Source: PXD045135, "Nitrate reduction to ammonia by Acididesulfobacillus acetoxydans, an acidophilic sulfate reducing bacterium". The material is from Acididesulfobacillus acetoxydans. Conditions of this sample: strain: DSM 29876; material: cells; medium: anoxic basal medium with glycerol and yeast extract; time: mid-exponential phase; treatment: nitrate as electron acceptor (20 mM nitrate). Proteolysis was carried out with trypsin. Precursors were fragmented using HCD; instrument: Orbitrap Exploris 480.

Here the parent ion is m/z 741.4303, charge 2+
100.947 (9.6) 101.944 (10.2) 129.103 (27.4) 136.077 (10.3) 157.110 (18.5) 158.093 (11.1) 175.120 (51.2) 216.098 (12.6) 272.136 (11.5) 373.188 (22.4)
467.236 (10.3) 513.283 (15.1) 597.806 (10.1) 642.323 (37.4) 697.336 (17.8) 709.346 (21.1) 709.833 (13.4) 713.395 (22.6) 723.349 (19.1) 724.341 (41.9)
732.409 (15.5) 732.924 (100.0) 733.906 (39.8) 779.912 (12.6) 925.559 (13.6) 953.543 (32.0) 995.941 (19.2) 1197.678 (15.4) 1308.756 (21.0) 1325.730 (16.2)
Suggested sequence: RQVEEVIVPVASR
Posterior probability: 0.99
Next best: n/a
PTMs: none
Chemical formula: C64H112N20O20
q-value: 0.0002
Protein: Oligoendopeptidase F (DEACI_1068, A0A8S0Y288)
Location: 238-250
Organism: Acididesulfobacillus acetoxydans
Observed mass: 1480.846 Da
Order not shown by the fragments: V3-E4, V6-V8, P9-S12
Annotated peaks:
100.947 (9.6)(?) 101.944 (10.2)(?) 129.103 (27.4)(?) 136.077 (10.3)(?) 157.110 (18.5)(y1-H2O) 158.093 (11.1)(y1-NH3) 175.120 (51.2)(y1) 216.098 (12.6)(?) 272.136 (11.5)(?) 373.188 (22.4)(?)
467.236 (10.3)(?) 513.283 (15.1)(b4) 597.806 (10.1)(?) 642.323 (37.4)(b5) 697.336 (17.8)(?) 709.346 (21.1)(?) 709.833 (13.4)(?) 713.395 (22.6)(?) 723.349 (19.1)(?) 724.341 (41.9)(?)
732.409 (15.5)(p-H2O 2+) 732.924 (100.0)(p-NH3 2+) 733.906 (39.8)(?) 779.912 (12.6)(?) 925.559 (13.6)(?) 953.543 (32.0)(b8) 995.941 (19.2)(?) 1197.678 (15.4)(y11) 1308.756 (21.0)(?) 1325.730 (16.2)(y12)